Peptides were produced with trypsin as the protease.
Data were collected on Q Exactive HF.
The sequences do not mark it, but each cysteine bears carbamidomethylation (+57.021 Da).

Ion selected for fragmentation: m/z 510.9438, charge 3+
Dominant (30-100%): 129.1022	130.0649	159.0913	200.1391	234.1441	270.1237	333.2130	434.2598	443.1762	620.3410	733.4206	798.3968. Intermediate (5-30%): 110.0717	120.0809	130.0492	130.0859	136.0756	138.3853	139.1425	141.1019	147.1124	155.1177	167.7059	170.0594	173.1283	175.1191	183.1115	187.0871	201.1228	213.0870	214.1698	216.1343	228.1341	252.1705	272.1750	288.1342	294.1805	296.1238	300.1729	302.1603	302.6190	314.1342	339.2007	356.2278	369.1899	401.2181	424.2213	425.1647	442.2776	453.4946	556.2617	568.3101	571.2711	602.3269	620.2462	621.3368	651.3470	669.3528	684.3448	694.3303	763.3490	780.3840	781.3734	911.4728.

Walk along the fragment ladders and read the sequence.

Precursor (3+) at m/z 510.9438: neutral mass 1529.810 Da.

y ions: C-terminus first, starting mass water plus a proton (19.018):
y1 147.1124: +128.0946 = K
y2 234.1441: +87.0317 = S
y3 333.2130: +99.0689 = V
y4 434.2598: +101.0468 = T
y5 620.3410: +186.0812 = W
y6 733.4206: +113.0796 = L/I
Intact peptide (MH+) less the final y ion: 797.40 = unidentified residues

The b ladder begins at 1.007 (a proton) and is read from the N-terminus:
b2 228.1341: +227.1268 = a gap, perhaps A + R, or L/I + N, or Q + V
b3 356.2278: +128.0937 = K
b5 568.3101: +212.0823 = a gap, perhaps D + P
b6 669.3528: +101.0427 = T
b7 798.3968: +129.0440 = E
b8 911.4728: +113.0760 = L/I

Putting the steps together: [227.1268]K[212.0823]TELWTVSK. This is not a full sequence. Leu and Ile weigh the same, so both are written L.

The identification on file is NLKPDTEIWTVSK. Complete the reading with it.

227.1268 = NL (calculated 227.127)
212.0823 = PD (calculated 212.080)
Whole peptide: calculated 1529.809 Da, measured 1529.810.

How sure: 0.99
Ions assigned: 129.1022 (y1-18), 620.3410 (y5), 234.1441 (y2), 159.0913 (immonium W), 434.2598 (y4), 798.3968 (b7), 200.1391 (a2), 333.2130 (y3), 733.4206 (y6), 270.1237 (int WT-18), 443.1762 (int PDTE), 147.1124 (y1), 228.1341 (b2), 302.1603 (y5-17^2), 669.3528 (b6), 314.1342 (int PDT), 288.1342 (int WT), 183.1115 (int TV-18), 201.1228 (int TV), 780.3840 (b7-18), 568.3101 (b5), 651.3470 (b6-18), 556.2617 (int PDTEI), 130.0859 (y1-17), 216.1343 (y2-18), 173.1283 (int TV-28), 213.0870 (int PD), 911.4728 (b8), 401.2181 (int IWT), 339.2007 (b3-17), 356.2278 (b3), 602.3269 (y5-18), 296.1238 (int PDT-18), 781.3734 (b7-17), 684.3448 (b12-17^2)